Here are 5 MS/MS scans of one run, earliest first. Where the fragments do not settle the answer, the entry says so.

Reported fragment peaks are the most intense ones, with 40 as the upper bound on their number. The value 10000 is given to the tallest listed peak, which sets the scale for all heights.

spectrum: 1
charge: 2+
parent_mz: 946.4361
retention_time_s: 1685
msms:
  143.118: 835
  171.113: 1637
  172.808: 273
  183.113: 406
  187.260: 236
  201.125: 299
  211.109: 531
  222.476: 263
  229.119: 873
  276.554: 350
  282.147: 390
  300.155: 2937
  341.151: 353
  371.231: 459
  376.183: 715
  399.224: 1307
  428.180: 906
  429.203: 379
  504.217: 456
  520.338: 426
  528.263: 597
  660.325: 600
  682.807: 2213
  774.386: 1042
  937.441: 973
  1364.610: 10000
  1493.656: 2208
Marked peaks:
y4 376.183
y8 660.325
y10 774.386
y11 937.441
y15 1364.610
y15²⁺ 682.807
y16 1493.656
b2 171.113
b3 300.155
b4 399.224
b5 528.263
b3-H2O 282.147
a2 143.118
a4 371.231
VE-CO internal 201.125
VE-H2O internal 211.109
VE internal 229.119
PTND internal 428.180
Possible identities:
1. AVEVEPTNDYGGGGGIGGDK	90%
Explained intensity: 90% | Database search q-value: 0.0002 | Precursor neutral mass: 1890.858 Da | Order not fixed by the main ion series: A1-V2, P6-D9, G13-I16, G17-K20

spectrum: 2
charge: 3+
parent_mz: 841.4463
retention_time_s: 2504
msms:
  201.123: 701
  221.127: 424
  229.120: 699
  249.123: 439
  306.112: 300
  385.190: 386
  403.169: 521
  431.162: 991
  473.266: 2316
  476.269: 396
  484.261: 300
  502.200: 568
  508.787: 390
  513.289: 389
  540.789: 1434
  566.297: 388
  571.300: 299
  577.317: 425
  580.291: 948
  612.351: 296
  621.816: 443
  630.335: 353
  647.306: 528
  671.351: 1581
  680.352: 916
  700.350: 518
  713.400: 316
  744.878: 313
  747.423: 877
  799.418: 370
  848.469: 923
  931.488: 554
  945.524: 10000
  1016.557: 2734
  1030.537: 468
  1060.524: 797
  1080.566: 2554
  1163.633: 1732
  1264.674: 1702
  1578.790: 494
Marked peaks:
y4 476.269
y5 577.317
y7 747.423
y8 848.469
y9 945.524
y9²⁺ 473.266
y10 1016.557
y10²⁺ 508.787
y11 1163.633
y12 1264.674
b2 229.120
b6 647.306
b10 1060.524
b11²⁺ 580.291
b13²⁺ 680.352
b11-H2O²⁺ 571.300
b13-H2O²⁺ 671.351
b14-H2O²⁺ 744.878
a2 201.123
TF-CO internal 221.127
TF internal 249.123
TGM[Oxidation] internal 306.112
PGMV internal 385.190
PGMVV internal 484.261
Possible identities:
1. VETGM[Oxidation]IKPGMVVTFAPTGLTTEVK	95%
Explained intensity: 74% | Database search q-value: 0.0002 | Precursor neutral mass: 2521.317 Da | Order not fixed by the main ion series: V1-E2, T3-I6, K7-M10, G18-L19, T21-K24

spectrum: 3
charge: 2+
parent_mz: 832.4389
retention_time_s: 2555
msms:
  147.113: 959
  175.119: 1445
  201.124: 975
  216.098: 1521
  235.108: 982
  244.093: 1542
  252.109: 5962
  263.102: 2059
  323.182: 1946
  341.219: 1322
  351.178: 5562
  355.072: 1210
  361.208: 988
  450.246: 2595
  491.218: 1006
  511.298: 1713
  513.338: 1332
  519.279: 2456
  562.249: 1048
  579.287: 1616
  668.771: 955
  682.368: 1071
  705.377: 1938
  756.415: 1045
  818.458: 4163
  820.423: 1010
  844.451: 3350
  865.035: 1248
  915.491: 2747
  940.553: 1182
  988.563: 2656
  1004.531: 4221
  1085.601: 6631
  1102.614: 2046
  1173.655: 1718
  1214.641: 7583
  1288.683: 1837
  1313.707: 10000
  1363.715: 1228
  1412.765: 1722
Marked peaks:
y1 147.113
y3 361.208
y5 519.279
y7 705.377
y8 818.458
y10 988.563
y11 1102.614
y12 1173.655
y13 1288.683
b2 263.102
b4 491.218
b5 562.249
y11-NH3 1085.601
a2 235.108
Possible identities:
1. FDIDANGILSVSAVDK	90%
Explained intensity: 32% | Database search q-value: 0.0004 | Precursor neutral mass: 1662.863 Da | Order not fixed by the main ion series: F1-D2, G7-I8, S10-V11, S12-A13, V14-D15

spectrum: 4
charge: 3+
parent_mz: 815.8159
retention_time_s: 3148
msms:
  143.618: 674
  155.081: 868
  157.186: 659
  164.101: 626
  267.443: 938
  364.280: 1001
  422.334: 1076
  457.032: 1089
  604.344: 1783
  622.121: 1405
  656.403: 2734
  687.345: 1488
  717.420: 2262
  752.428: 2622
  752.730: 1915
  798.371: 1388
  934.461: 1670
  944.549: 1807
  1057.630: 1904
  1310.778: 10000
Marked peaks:
y6 604.344
y7 717.420
y9 944.549
y10 1057.630
y13 1310.778
b7 752.428
PG internal 155.081
Possible identities:
1. SHTLSLLVANVPGVLNLITGAISR	90%
Explained intensity: 56% | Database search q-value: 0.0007 | Precursor neutral mass: 2444.426 Da | Order not fixed by the main ion series: S1-L7, V8-V11, P12-V14, N16-L17, T19-R24

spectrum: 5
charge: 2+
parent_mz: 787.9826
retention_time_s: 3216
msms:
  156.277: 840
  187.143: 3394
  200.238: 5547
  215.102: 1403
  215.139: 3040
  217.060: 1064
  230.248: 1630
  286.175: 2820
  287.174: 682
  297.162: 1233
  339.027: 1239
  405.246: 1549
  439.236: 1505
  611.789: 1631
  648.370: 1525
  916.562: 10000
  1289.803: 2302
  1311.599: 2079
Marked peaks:
y8 916.562
y11 1289.803
b2 215.139
b3 286.175
a2 187.143
Possible identities:
1. TLAFLIPAVELLFK	60%
2. none of these	40%
Precursor neutral mass: 1573.951 Da

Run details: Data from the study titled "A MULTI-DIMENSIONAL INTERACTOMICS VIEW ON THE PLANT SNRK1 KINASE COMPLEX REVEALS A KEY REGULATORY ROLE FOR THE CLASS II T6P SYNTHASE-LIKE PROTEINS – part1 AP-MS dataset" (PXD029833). Derived from Arabidopsis thaliana. The proteins had been digested by trypsin.